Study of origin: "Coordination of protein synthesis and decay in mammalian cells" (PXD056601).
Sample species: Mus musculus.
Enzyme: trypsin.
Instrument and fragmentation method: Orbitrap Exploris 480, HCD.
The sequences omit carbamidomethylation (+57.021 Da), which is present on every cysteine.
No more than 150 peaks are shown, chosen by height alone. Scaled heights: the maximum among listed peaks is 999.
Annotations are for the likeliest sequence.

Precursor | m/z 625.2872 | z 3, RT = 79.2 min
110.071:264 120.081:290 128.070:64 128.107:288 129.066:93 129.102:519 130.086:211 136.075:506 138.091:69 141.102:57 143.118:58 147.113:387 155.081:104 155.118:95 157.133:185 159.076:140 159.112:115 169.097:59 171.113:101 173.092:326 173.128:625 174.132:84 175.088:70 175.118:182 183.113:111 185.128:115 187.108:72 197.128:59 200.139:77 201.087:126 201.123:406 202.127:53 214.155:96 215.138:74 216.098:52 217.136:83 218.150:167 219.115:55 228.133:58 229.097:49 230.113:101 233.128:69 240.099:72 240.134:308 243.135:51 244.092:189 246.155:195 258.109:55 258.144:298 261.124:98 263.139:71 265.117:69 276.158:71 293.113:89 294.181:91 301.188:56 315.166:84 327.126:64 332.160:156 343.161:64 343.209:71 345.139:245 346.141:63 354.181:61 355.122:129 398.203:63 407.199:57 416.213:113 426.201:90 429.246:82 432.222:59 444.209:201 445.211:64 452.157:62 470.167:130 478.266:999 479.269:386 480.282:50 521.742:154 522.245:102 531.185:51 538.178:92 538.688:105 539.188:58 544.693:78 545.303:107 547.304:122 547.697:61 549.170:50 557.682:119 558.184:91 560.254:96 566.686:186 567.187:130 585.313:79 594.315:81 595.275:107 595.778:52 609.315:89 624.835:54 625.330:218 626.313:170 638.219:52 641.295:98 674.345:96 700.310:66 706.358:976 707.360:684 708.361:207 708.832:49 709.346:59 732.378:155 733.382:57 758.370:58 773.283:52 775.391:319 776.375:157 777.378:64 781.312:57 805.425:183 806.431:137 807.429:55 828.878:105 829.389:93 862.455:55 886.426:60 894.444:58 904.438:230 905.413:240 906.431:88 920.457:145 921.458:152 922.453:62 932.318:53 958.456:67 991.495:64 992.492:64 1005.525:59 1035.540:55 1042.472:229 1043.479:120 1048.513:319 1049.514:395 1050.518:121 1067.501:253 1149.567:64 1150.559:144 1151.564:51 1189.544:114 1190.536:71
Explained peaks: 175.118 -> y1, 547.304 -> y4, 776.375 -> y6, 905.413 -> y7, 1042.472 -> y8, 521.742 -> y8^2, 1189.544 -> y9, 595.275 -> y9^2, 708.832 -> y11^2, 201.087 -> b2, 758.370 -> y6-H2O, 444.209 -> y7-H2O^2, 828.878 -> y13-NH3^2, 173.092 -> a2, 110.071 -> imm H, 120.081 -> imm F, 522.245 -> y8^2 M+1, 595.778 -> y9^2 M+1, 777.378 -> y6 M+1, 1043.479 -> y8 M+1
Best hit: AEQENLFHENDCIVR
Probability correct: 99%
Alternatives: n/a
Theoretical neutral mass: 1872.8425 Da
Error: -1.4 ppm
Intensity explained: 14%
Observed mass: 1872.840 Da
Residues whose order the peaks leave open: A1-E2, Q3-E4, N5-L6, N10-D11, C12-V14
Likely interfering peptide: VTGADVPMPYAK (2+, m/z 624.82): 147.113 -> y1, 201.123 -> b2, 218.150 -> y2, 258.144 -> b3, 478.266 -> y4, 706.358 -> y6, 805.425 -> y7, 920.457 -> y8, 991.495 -> y9, 1048.513 -> y10, 1149.567 -> y11